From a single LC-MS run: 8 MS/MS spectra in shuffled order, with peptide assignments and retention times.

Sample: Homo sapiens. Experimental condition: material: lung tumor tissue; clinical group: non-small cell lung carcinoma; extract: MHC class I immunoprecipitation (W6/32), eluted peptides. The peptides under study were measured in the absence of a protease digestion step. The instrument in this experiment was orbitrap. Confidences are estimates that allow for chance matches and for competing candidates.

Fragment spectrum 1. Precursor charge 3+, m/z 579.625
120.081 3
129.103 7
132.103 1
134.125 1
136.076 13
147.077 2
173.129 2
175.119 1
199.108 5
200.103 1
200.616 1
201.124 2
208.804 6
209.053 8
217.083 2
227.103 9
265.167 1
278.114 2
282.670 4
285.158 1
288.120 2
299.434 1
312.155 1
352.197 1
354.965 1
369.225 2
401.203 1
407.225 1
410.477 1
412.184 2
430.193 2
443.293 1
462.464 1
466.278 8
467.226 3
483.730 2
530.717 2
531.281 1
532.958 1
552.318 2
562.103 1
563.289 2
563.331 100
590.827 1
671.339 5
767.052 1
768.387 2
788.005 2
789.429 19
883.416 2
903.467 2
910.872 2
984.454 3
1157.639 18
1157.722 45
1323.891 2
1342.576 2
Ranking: {"ISEAAAQYNPEPPPPR": 0.99}
Matched peaks: Y immonium at 136.076, a2 at 173.129, y1 at 175.119, int. PE-CO at 199.108, int. AQ at 200.103, b2 at 201.124, int. SE at 217.083, int. PE at 227.103, int. YN at 278.114, int. SEA at 288.120, b3-H2O at 312.155, y3-NH3 at 352.197, y3 at 369.225, b4 at 401.203, y4 at 466.278, y5 at 563.331, b7 at 671.339, y7 at 789.429, y8 at 903.467
Retention time: 42.1 min

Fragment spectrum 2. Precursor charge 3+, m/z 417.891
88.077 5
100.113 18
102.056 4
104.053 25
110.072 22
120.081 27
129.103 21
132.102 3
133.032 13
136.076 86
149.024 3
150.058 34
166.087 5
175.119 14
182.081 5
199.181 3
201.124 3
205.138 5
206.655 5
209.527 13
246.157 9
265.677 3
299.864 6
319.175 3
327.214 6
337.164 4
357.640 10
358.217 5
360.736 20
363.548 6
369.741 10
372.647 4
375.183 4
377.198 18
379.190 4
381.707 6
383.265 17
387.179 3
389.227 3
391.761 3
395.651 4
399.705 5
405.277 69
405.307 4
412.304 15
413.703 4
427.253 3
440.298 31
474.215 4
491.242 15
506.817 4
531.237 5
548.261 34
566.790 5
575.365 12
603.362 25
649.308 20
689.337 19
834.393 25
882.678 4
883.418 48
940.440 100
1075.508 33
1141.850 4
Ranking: {"GRLIYTGNMAR": 0.99}
Matched peaks: M immonium at 104.053, Y immonium at 136.076, y1 at 175.119, y2 at 246.157, b3 at 327.214, y3 at 377.198, a4 at 412.304, b4 at 440.298, y4-NH3 at 474.215, y4 at 491.242, y5-NH3 at 531.237, y5 at 548.261, a5 at 575.365, b5 at 603.362, y6 at 649.308
Retention time: 45.5 min

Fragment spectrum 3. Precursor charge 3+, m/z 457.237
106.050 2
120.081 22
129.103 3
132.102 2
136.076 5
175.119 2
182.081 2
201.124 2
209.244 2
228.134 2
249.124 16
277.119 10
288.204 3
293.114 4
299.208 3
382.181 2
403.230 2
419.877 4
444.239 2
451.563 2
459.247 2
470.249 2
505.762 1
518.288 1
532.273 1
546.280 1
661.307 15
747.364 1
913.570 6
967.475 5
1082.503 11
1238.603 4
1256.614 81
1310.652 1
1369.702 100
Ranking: {"RRYFGGTEDRL": 0.99}
Matched peaks: F immonium at 120.081, y1 at 132.102, Y immonium at 136.076, y2 at 288.204, y3 at 403.230, precursor-NH3 3+ at 451.563, b3-NH3 at 459.247, y4 at 532.273, y7 at 747.364, b8 at 967.475, b9 at 1082.503, b10 at 1238.603, precursor at 1369.702
Retention time: 45.0 min

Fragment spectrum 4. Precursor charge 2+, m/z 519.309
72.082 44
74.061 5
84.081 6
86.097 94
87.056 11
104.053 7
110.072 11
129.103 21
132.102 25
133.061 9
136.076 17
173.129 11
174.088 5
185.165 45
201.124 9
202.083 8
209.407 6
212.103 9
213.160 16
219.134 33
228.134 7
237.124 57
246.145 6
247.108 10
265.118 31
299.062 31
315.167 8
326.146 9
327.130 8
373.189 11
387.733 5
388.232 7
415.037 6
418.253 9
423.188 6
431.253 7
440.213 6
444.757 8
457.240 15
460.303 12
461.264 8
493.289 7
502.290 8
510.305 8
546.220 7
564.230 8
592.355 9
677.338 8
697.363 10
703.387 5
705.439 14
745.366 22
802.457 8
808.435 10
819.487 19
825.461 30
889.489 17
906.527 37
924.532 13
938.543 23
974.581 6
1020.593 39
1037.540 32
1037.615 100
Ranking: {"VLKHNLNSL": 0.99}
Matched peaks: V immonium at 72.082, K-NH3 immonium at 84.081, L/I immonium at 86.097, N immonium at 87.056, H immonium at 110.072, y1 at 132.102, int. NS-CO at 174.088, a2 at 185.165, y2-H2O at 201.124, int. NS at 202.083, b2 at 213.160, y2 at 219.134, int. NL at 228.134, y3-H2O at 315.167, b8-H2O 2+ at 444.757, b4-H2O at 460.303, y8-NH3 2+ at 461.264, int. LKHN at 493.289, precursor-H2O 2+ at 510.305, b5 at 592.355, y6 at 697.363, b6 at 705.439, b7-NH3 at 802.457, y7-NH3 at 808.435, b7 at 819.487, y7 at 825.461, b8-NH3 at 889.489, b8 at 906.527, y8 at 938.543, precursor at 1037.615
Retention time: 41.9 min

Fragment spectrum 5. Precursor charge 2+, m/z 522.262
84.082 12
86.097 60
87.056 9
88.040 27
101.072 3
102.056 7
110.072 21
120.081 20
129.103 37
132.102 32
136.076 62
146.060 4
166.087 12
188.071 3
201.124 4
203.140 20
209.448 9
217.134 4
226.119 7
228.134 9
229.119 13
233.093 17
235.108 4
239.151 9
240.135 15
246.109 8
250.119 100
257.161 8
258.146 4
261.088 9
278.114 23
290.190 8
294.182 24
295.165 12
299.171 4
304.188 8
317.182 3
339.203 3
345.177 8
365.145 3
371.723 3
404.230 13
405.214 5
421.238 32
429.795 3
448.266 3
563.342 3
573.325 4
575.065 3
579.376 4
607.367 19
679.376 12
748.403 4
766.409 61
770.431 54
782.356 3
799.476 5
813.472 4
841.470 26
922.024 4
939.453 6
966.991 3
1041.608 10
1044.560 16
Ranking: {"NYSSAVQKF": 0.95}
Matched peaks: K-NH3 immonium at 84.082, a1 at 87.056, Q immonium at 101.072, F immonium at 120.081, Y immonium at 136.076, y1 at 166.087, int. SAV-H2O at 240.135, int. SSA at 246.109, a2 at 250.119, int. SAV at 258.146, b2-NH3 at 261.088, b2 at 278.114, y2 at 294.182, int. AVQ at 299.171, int. SSAV at 345.177, b3 at 365.145, y3-H2O at 404.230, y3-NH3 at 405.214, y6 at 679.376, y7-H2O at 748.403, y7 at 766.409
Retention time: 50.3 min

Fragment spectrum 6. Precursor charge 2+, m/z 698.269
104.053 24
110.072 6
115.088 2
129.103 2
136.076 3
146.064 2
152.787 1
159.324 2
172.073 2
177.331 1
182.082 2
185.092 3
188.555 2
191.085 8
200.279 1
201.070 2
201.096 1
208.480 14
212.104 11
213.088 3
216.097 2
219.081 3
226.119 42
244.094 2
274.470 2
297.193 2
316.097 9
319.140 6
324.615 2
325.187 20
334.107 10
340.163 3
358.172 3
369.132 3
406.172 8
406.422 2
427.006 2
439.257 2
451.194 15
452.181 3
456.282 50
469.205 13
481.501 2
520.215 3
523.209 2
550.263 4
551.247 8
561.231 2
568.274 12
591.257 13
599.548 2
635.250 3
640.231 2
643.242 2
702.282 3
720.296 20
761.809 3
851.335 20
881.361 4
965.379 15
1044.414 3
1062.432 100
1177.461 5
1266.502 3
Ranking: {"MSDPNMEANSHY": 0.99}
Matched peaks: M immonium at 104.053, H immonium at 110.072, Y immonium at 136.076, y1 at 182.082, int. DP-CO at 185.092, a2 at 191.085, b2-H2O at 201.070, int. PN at 212.104, int. DP at 213.088, b2 at 219.081, b3-H2O at 316.097, y2 at 319.140, b3 at 334.107, y3 at 406.172, y4 at 520.215, y9-NH3 2+ at 523.209, y5 at 591.257, y6-H2O at 702.282, y6 at 720.296, y7 at 851.335, y8 at 965.379, y9-H2O at 1044.414, y9 at 1062.432, y10 at 1177.461
Retention time: 41.1 min

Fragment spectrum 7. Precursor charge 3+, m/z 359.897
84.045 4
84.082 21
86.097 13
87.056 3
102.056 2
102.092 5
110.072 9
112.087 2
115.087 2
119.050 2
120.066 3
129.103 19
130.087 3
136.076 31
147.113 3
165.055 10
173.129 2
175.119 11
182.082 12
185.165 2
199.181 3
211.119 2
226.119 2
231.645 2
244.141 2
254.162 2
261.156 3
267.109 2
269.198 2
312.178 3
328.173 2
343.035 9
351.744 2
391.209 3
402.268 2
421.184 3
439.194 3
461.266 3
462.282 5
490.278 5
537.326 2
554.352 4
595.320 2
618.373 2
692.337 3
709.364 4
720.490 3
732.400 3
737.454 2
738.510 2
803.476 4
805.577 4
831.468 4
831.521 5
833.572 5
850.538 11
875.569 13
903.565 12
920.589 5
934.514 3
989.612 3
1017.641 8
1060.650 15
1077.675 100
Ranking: {"ARLGRLVHR": 0.99}
Matched peaks: L/I immonium at 86.097, H immonium at 110.072, R-NH3 immonium at 112.087, y1 at 175.119, b2-NH3 at 211.119, y2 at 312.178, b5-NH3 at 537.326, b5 at 554.352, y6 at 737.454, y7 at 850.538, a8 at 875.569, b8 at 903.565, y8-NH3 at 989.612, precursor at 1077.675
Retention time: 22.8 min

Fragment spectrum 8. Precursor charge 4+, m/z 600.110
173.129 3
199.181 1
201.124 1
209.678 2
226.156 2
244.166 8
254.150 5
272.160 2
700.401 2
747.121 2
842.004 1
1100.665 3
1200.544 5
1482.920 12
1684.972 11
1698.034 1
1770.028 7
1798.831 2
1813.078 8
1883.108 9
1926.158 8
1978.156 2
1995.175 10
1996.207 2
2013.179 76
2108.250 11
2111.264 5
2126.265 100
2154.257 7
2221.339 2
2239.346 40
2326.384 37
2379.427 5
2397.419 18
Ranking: {"ASIISLKSDKKRKLEAKQEPK": 0.99}
Matched peaks: int. SI-CO at 173.129, int. SI at 201.124, y2-H2O at 226.156, y2 at 244.166, b3-H2O at 254.150, b3 at 272.160, y6 at 700.401, y19 3+ at 747.121, y12 at 1482.920, y14 at 1684.972, b15 at 1698.034, y15 at 1813.078, y16 at 1926.158, y17-H2O at 1995.175, y17 at 2013.179, y18-H2O at 2108.250, y18 at 2126.265, b19 at 2154.257, y19-H2O at 2221.339, y19 at 2239.346, y20 at 2326.384, precursor at 2397.419
Retention time: 28.4 min